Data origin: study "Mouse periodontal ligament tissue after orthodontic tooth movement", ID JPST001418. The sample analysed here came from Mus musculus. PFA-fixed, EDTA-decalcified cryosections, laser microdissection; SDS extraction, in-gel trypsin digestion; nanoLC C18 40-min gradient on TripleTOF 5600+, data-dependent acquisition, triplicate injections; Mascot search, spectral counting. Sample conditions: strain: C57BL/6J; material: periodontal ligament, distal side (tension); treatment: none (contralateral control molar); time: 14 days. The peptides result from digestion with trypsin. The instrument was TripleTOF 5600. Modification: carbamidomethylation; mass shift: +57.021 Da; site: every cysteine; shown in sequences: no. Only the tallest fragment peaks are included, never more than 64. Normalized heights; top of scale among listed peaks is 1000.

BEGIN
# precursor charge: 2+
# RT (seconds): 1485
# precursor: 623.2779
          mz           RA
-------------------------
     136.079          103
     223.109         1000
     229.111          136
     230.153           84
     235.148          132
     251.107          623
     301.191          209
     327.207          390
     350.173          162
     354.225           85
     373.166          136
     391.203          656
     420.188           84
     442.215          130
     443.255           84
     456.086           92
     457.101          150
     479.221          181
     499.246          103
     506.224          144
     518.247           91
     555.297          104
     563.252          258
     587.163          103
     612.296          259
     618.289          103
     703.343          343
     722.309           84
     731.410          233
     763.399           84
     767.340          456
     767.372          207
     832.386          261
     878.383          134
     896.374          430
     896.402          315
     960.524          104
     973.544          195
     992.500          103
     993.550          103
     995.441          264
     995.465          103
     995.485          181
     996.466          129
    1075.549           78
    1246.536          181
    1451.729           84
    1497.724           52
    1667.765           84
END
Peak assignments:
ion	m/z
y3 +PM(+15.99)K	391.203
y4 +D	506.224
y5 +G	563.252
y7 +GF	767.340
y8 +E	896.374
y9 +V	995.441
b2 +SY	251.107
b3 +V	350.173
b4 +E	479.221
y2-CH4SO	230.153
y3-CH4SO	327.207
y7-CH4SO	703.343
y8-CH4SO	832.386
y8-H2O	878.383
b7-H2O	722.309
a2	223.109
Best hit: SYVEGFGDPM(+15.99)K
Chance of being right: 0.99
Calculated mass: 1244.5383 Da
Precursor error: +2.3 ppm
Backbone bonds with an ion: 6 of 10
Protein: Tenascin-N (Tnn, Q80Z71)
Residues: 1390-1400
Precursor neutral mass: 1244.541 Da
Residues the ladder does not order: S1-Y2, G5-F6, P9-K11